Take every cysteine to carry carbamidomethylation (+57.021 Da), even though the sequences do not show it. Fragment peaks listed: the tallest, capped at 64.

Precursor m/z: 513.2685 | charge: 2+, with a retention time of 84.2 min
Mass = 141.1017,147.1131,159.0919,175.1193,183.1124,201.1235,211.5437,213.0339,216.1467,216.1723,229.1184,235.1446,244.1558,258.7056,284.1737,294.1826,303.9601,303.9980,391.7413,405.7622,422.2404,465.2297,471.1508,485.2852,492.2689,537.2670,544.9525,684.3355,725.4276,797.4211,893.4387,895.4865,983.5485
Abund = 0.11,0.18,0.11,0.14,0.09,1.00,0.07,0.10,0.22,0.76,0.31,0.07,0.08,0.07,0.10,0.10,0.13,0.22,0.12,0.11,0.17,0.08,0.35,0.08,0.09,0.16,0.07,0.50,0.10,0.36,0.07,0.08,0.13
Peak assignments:
* 147.1131 = y1
* 294.1826 = y2
* 422.2404 = y4
* 537.2670 = y5
* 684.3355 = y6
* 797.4211 = y7
* 229.1184 = b2
* 201.1235 = a2
Peptide: DLIFDGAFK (99%)
Modifications: none | Matched intensity: 44% | Backbone bonds with an ion: 6 of 8 | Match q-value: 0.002 | Precursor neutral mass: 1024.522 Da | Order not shown by the fragments: D1-L2, G6-A7

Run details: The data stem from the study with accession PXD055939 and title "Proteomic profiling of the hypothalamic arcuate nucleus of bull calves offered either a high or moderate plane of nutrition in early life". Species: Bos taurus. Conditions of this sample: material: hypothalamic arcuate nucleus. enzyme=trypsin. Acquisition: HCD on Q Exactive HF.